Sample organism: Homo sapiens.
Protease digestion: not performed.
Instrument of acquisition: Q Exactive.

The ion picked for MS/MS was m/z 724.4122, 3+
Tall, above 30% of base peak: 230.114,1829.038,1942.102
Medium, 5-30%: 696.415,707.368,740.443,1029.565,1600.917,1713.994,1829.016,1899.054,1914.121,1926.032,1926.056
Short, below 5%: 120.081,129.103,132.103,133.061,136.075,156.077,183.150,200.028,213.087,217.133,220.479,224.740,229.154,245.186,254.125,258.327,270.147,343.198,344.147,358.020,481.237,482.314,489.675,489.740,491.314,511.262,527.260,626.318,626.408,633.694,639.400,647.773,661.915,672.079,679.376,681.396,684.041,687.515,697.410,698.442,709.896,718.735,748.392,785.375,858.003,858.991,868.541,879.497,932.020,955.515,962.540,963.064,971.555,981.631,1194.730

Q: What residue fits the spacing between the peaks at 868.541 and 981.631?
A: The two peaks differ by 113.090; this matches leucine or isoleucine (L/I), residue mass 113.084.

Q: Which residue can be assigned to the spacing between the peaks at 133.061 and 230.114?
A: Gap 97.053: proline (P), residue mass 97.053.

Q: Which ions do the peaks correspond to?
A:
133.061,y1
136.075,Y immonium
213.087,y2-NH3
230.114,y2
343.198,y3
344.147,int. DID
482.314,b9-H2O^2
491.314,b9^2
626.408,b6
661.915,b13^2
718.735,p-NH3^3
740.443,b7
868.541,b8
879.497,y16^2
962.540,b18-H2O^2
963.064,b18-NH3^2
971.555,b18^2
981.631,b9
1194.730,b12
1600.917,b15
1713.994,b16
1829.038,b17
1914.121,a18
1942.102,b18

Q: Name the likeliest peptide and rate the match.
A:
1) AVSRVLNKLGGVKYDIDLPN, confident

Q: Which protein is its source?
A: Copper transport protein ATOX1 (ATOX1, O00244), residues 18 to 37.